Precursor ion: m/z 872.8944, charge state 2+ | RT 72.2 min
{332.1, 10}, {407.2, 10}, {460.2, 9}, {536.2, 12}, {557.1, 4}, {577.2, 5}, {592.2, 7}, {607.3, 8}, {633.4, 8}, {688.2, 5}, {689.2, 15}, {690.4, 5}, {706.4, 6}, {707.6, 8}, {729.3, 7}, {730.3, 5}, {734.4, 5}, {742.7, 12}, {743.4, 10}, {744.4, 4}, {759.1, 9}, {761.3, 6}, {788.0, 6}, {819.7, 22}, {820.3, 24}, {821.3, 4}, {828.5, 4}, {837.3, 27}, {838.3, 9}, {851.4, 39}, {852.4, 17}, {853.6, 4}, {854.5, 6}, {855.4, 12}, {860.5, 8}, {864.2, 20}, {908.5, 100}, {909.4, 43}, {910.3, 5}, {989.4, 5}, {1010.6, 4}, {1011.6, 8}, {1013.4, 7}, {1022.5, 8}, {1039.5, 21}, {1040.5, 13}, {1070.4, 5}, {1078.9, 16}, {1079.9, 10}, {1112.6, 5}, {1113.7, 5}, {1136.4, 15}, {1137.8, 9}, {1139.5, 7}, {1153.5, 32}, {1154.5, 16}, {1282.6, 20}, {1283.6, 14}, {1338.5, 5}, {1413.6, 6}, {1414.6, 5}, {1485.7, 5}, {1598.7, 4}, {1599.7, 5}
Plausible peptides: {"MEAMENMGPFAEFLK": "99%"}
PTMs: none | Explained intensity: 68% | Backbone bonds with an ion: 12 of 14 | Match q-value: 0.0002 | Precursor neutral mass: 1743.774 Da | Residues whose order the peaks leave open: M1-E2, P9-F10
Peak annotations:
m/z 332.1: b(3)
m/z 407.2: y(3)
m/z 536.2: y(4)
m/z 577.2: y(10)(2+)
m/z 592.2: b(5)
m/z 607.3: y(5)
m/z 688.2: b(6)-18
m/z 689.2: b(6)-17
m/z 690.4: b(6)-17 isotope
m/z 742.7: y(13)(2+)
m/z 820.3: b(7)-17
m/z 821.3: b(7)-17 isotope
m/z 837.3: b(7)
m/z 838.3: b(7) isotope
m/z 851.4: y(7)
m/z 852.4: y(7) isotope
m/z 908.5: y(8)
m/z 909.4: y(8) isotope
m/z 1022.5: y(9)-17
m/z 1039.5: y(9)
m/z 1040.5: y(9) isotope
m/z 1136.4: y(10)-17
m/z 1153.5: y(10)
m/z 1154.5: y(10) isotope
m/z 1282.6: y(11)
m/z 1283.6: y(11) isotope
m/z 1338.5: b(12)
m/z 1413.6: y(12)
m/z 1414.6: y(12) isotope
m/z 1485.7: b(13)
m/z 1598.7: b(14)
m/z 1599.7: b(14) isotope

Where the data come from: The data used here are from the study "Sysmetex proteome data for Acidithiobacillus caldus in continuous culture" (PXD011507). The sample is from Acidithiobacillus caldus. Acetone-precipitated proteins dissolved in urea/thiourea, reduced with DTT, alkylated with iodoacetamide, digested with LysC then trypsin, desalted on STAGE tips; nano-LC with a 180 min gradient, Orbitrap MS/MS, positive mode, data-dependent acquisition. Sample details: strain: DSM 8584; genome: GCF_000175575.2; setting: axenic continuous culture, 38 °C; medium: Mackintosh basal salt medium with 5 mM potassium tetrathionate, pH 2.0. Digested with trypsin. Which instrument and fragmentation? LTQ Orbitrap Elite and CID. MS2 resolution: low (0.5 m/z tolerance).